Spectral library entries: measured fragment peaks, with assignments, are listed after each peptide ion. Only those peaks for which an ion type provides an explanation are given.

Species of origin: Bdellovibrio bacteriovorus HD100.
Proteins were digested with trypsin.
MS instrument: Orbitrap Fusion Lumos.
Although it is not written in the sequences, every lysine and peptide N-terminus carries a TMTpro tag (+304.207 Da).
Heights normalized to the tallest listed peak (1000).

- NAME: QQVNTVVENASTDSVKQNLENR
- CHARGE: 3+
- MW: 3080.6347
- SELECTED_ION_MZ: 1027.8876
peak	m/z	intensité	attribution
1	289.162	646	y2
2	305.214	274	tag ion
3	433.274	1000	b1
4	561.331	756	b2
5	660.402	962	b3
6	696.401	653	y9 2+
7	696.902	981	y9 2+ iso1
8	773.389	497	y6
9	875.493	561	b5
10	940.494	289	y14 2+
11	974.560	771	b6
12	1022.211	549	precursor-NH3 3+
13	1073.627	527	b7
14	1202.679	345	b8
15	1391.782	285	y9
16	1694.884	285	y12
Confidence: 0.99

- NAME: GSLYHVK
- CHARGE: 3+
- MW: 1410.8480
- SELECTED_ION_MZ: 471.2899
peak	m/z	intensité	attribution
1	110.071	906	imm. H
2	136.076	307	imm. Y
3	209.139	103	HV-CO internal
4	237.135	86	HV internal
5	273.135	39	YH-CO internal
6	301.130	60	YH internal
7	305.215	75	tag ion
8	344.228	210	y3 2+
9	362.235	58	b1
10	421.273	42	a2
11	431.741	166	b5 2+
12	449.268	452	b2
13	451.320	873	y1
14	534.357	224	a3
15	544.340	81	b3-H2O
16	550.389	739	y2
17	562.352	896	b3
18	687.448	215	y3
19	697.421	339	a4
20	725.415	1000	b4
21	862.473	74	b5
Confidence: 0.99

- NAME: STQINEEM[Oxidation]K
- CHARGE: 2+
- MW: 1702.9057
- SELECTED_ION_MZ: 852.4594
peak	m/z	intensité	attribution
1	305.214	75	tag ion
2	392.246	85	b1
3	451.320	109	y1
4	493.295	39	b2
5	534.356	68	y2-CH4SO
6	593.358	41	a3
7	621.354	135	b3
8	663.399	58	y3-CH4SO
9	706.438	32	a4
10	734.436	94	b4
11	792.440	40	y4-CH4SO
12	820.461	1000	precursor-CH4SO 2+
13	843.456	35	precursor-H2O 2+
14	848.479	72	b5
15	906.485	73	y5-CH4SO
16	970.476	42	y5
17	977.526	113	b6
18	1019.566	38	y6-CH4SO
19	1083.561	39	y6
20	1106.565	83	b7
Confidence: 0.99

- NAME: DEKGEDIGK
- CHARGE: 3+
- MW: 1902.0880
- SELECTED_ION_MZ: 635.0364
peak	m/z	intensité	attribution
1	305.215	275	tag ion
2	420.241	387	b1
3	451.319	217	y1
4	508.341	526	y2
5	521.289	158	a2
6	549.284	189	b2
7	584.328	182	b5 2+
8	621.425	511	y3
9	629.032	175	precursor-H2O 3+
10	641.842	1000	b6 2+
11	698.385	135	b7 2+
12	726.894	109	b8 2+
13	736.453	153	y4
14	742.435	331	y8 2+
15	922.515	278	y6
16	1282.679	169	b6
Confidence: 0.99

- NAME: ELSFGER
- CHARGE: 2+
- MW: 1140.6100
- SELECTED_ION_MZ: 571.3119
peak	m/z	intensité	attribution
1	175.119	1000	y1
2	287.135	136	y2-NH3
3	305.214	171	tag ion
4	334.139	98	FGE internal
5	344.156	253	y3-NH3
6	361.182	123	y3
7	406.262	145	a1
8	434.256	543	b1
9	491.225	142	y4-NH3
10	508.249	166	y4
11	547.341	409	b2
12	562.306	259	precursor-H2O 2+
13	595.281	184	y5
14	616.360	228	b3-H2O
15	634.372	673	b3
16	708.366	951	y6
17	753.446	174	a4
18	781.439	182	b4
19	838.462	343	b5
Confidence: 0.99